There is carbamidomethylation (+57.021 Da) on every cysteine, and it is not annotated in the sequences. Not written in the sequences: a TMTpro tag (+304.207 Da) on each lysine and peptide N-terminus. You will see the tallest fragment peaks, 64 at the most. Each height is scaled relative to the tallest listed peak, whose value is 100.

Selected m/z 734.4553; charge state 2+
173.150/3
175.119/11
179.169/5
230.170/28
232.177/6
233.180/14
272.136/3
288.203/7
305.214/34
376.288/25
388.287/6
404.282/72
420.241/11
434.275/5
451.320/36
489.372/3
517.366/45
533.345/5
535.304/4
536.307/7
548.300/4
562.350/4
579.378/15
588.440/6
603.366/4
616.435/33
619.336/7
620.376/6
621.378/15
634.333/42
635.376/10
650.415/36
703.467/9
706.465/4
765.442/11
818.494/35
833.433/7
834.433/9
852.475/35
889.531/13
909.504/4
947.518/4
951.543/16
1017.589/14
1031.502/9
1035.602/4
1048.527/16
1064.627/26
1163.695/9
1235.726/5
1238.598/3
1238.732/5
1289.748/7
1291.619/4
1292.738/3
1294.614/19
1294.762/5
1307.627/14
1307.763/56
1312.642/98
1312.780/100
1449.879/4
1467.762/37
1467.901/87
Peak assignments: 451.32 y_1, 579.38 y_2, 650.42 y_3, 765.44 y_4, 852.48 y_5, 951.54 y_6, 1064.63 y_7, 404.28 b_1, 517.37 b_2, 616.44 b_3, 703.47 b_4, 818.49 b_5, 889.53 b_6, 1017.59 b_7, 562.35 y_2-NH3, 376.29 a_1, 489.37 a_2, 588.44 a_3, 1467.90 p, 305.21 intact tag
Possible peptides:
* VLVSDAQK (confident, 99%)
Modifications: only the fixed ones
Intensity explained: 47%
Cleavages seen: 7 of 7
From protein: Transcription intermediary factor 1-beta isoform X1 (TRIM28, A0A9F2WBQ6)
Location: 284-291
Precursor neutral mass: 1466.896 Da

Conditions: The analysed material came from Python bivittatus. Sample conditions: material: heart ventricle tissue; mixed: pooled feeding timepoints (TMT multiplex). The peptides result from digestion with trypsin. The peptides were measured on Q Exactive HF-X. Charge deconvolution was applied to those fragments whose charge was readable.